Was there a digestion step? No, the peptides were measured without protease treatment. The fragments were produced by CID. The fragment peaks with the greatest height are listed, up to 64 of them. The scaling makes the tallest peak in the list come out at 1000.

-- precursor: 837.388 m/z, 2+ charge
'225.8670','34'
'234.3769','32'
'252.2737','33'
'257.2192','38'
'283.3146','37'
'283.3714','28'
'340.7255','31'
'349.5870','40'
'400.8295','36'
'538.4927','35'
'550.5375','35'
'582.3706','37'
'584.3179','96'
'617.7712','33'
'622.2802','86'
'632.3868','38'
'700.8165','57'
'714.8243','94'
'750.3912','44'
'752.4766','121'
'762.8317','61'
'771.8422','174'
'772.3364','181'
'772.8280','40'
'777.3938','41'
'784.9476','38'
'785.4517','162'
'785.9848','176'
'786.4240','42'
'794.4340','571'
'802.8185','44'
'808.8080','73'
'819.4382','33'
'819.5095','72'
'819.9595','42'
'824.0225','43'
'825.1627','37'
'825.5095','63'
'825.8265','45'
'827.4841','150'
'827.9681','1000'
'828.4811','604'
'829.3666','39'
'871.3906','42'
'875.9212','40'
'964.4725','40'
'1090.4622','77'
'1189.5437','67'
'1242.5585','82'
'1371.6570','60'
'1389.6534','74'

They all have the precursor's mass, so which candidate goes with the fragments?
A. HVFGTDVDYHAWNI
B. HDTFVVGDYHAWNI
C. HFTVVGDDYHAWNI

Choose C, HFTVVGDDYHAWNI. Matching the b and y ions to the spectrum gives 4 for A, 4 for B and 8 for C.

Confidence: 99%
Fragment assignments:
  584.3179 b5
  714.8243 b12++
  762.8317 b13-H2O++
  771.8422 b13++
  871.3906 b8
  1090.4622 y9
  1189.5437 y10
  1242.5585 b11
  1371.6570 y12-H2O
  1389.6534 y12